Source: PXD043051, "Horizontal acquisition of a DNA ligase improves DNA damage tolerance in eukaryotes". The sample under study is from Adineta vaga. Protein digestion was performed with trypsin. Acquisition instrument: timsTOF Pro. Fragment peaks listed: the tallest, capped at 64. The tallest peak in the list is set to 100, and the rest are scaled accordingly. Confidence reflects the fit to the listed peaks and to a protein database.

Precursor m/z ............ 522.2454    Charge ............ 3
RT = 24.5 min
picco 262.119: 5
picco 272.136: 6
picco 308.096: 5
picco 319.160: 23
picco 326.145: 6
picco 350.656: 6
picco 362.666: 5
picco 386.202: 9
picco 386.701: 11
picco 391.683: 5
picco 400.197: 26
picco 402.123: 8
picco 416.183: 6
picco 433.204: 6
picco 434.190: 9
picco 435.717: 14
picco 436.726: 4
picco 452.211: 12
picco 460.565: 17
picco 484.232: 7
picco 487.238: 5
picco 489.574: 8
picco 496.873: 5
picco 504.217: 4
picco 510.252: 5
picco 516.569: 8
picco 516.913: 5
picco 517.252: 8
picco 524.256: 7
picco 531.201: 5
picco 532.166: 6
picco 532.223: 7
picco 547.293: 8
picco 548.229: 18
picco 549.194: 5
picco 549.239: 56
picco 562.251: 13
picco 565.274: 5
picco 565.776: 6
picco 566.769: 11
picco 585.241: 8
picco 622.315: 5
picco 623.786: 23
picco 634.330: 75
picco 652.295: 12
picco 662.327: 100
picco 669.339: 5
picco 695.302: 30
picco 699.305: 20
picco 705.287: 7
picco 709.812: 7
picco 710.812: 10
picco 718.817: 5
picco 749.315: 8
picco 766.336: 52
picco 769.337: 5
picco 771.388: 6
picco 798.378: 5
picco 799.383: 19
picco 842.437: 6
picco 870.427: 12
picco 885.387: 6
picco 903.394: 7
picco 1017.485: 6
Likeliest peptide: DRYNLHAFNDGDK
Confidence: confident
Mods: none
Formula: C67H97N21O23
Theoretical neutral mass: 1563.7066 Da
Precursor error: +4.9 ppm
Explained intensity: 69%
Explained peaks: 662.327 b5, 634.330 a5, 549.239 b4, 766.336 y7, 695.302 y6, 400.197 b6++, 319.160 y3, 623.786 b10++, 799.383 b6, 548.229 y5, 435.717 b7++, 652.295 b11++, 870.427 b7, 434.190 y4, 402.123 internal NDGD, 516.569 prec-NH3+++, 749.315 y7-NH3, 532.223 b4-NH3, 903.394 y8, 709.812 b12++, 1017.485 b8, 416.183 y4-H2O, 565.776 y10++, 771.388 a6, 885.387 y8-H2O, 272.136 b2, 391.683 b6-NH3++, 531.201 y5-NH3, 262.119 internal FN